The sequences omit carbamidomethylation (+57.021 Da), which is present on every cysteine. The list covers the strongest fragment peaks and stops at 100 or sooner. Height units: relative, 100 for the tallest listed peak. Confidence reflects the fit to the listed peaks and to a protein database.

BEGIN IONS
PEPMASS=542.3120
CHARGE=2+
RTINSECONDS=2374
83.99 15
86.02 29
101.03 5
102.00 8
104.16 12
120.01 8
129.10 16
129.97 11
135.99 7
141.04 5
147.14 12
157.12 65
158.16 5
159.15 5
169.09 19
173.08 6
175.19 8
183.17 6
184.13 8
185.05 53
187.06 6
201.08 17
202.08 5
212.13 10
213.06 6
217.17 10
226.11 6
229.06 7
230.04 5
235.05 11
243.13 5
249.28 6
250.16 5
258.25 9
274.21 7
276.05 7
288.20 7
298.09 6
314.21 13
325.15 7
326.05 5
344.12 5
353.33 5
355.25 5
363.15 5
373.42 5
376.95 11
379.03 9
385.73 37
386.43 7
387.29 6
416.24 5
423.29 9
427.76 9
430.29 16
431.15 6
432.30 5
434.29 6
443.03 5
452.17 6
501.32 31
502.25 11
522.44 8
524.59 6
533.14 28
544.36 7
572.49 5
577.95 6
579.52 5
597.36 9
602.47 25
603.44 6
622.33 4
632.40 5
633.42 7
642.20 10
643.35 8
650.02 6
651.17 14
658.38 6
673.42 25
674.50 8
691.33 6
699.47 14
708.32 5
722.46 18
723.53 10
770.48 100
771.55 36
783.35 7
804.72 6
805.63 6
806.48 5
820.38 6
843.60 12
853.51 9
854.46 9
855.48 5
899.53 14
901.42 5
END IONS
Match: ALEPATAAALR (high)
Chemical formula: C47H82N14O15
Mass error: +1.0 ppm
Matched intensity: 43%
Bond coverage: 8 of 10
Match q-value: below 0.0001
Protein: Kelch domain-containing protein 7B (KLHDC7B, Q96G42)
Position in protein: 205-215
Species: Homo sapiens
Observed mass: 1082.609 Da
Labelled peaks:
86.02,L/I immonium
157.12,a2
175.19,y1
185.05,b2
288.20,y2
314.21,b3
385.73,y8(2+)
430.29,y4
431.15,y4+i
501.32,y5
502.25,y5+i
602.47,y6
603.44,y6+i
673.42,y7
674.50,y7+i
770.48,y8
771.55,y8+i
899.53,y9

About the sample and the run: This sample is of Homo sapiens origin. Protein digestion was performed with trypsin. Instrument: Orbitrap Eclipse (fragmentation by HCD). Fragment tolerance: 0.5 m/z.